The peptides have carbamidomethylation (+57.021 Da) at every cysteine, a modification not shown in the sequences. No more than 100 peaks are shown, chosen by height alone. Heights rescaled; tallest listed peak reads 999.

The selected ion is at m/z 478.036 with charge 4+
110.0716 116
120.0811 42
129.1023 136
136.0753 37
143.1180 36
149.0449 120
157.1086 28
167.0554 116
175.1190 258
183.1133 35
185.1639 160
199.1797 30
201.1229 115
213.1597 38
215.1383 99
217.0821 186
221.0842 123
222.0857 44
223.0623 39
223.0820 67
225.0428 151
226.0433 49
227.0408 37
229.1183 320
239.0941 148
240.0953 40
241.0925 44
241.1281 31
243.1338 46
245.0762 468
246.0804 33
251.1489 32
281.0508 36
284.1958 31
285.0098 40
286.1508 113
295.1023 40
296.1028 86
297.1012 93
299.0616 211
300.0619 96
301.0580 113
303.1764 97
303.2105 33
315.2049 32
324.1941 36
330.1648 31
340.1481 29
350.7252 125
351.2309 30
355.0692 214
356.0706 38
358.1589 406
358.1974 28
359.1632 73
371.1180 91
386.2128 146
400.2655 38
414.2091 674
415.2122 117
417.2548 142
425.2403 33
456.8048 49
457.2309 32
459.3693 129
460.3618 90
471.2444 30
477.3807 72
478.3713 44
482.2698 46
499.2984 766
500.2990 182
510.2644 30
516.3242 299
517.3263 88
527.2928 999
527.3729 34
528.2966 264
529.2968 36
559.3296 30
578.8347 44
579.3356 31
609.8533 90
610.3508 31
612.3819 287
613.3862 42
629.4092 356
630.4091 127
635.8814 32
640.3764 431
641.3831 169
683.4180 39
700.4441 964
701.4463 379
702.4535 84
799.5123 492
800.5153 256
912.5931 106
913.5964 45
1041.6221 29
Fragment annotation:
| m/z | ion |
|---|---|
| 175.1190 | y1 +R |
| 303.2105 | y2 +K |
| 417.2548 | y3 +N |
| 516.3242 | y4 +V |
| 629.4092 | y5 +L |
| 315.2049 | y5++ |
| 700.4441 | y6 +A |
| 350.7252 | y6++ |
| 799.5123 | y7 +V |
| 400.2655 | y7++ |
| 912.5931 | y8 +L |
| 456.8048 | y8++ |
| 578.8347 | y10++ +DE |
| 286.1508 | b2 +RE |
| 414.2091 | b3 +Q |
| 527.2928 | b4 +L |
| 640.3764 | b5 +L |
| 157.1086 | y1-H2O |
| 499.2984 | y4-NH3 |
| 612.3819 | y5-NH3 |
| 683.4180 | y6-NH3 |
| 510.2644 | b4-NH3 |
| 386.2128 | a3 |
| 185.1639 | int. LV-CO |
| 201.1229 | int. LD-CO |
| 213.1597 | int. LV |
| 215.1383 | int. EL-CO |
| 217.0821 | int. DE-CO |
| 229.1183 | int. LD |
| 243.1338 | int. EL |
| 245.0762 | int. DE |
| 284.1958 | int. LVA |
| 340.1481 | int. LDE-H2O |
| 358.1589 | int. LDE |
| 457.2309 | int. DELV |
| 471.2444 | int. LLDE |
| 246.0804 | int. DE M+1 |
| 359.1632 | int. LDE M+1 |
| 415.2122 | b3 M+1 |
| 500.2990 | y4-NH3 M+1 |
| 517.3263 | y4 M+1 |
| 528.2966 | b4 M+1 |
| 529.2968 | b4 M+2 |
| 579.3356 | y10++ M+1 |
| 613.3862 | y5-NH3 M+1 |
| 630.4091 | y5 M+1 |
| 641.3831 | b5 M+1 |
| 701.4463 | y6 M+1 |
| 702.4535 | y6 M+2 |
| 800.5153 | y7 M+1 |
| 913.5964 | y8 M+1 |
Best hit: REQLLLDELVALVNKR
Probability correct: 99%
Calculated mass: 1908.1156 Da | Intensity explained: 75% | Source protein: EH domain-binding protein 1 (EHBP1, Q8NDI1) | Residues: 1174-1189

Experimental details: The biological source of the sample is Homo sapiens. Sample details: material: primary fibroblasts; treatment: untreated control; extract: cytoplasmic fraction; method: LC-MS/MS data-dependent, Q Exactive, label-free. Digestion was done with trypsin. Fragmentation used: HCD.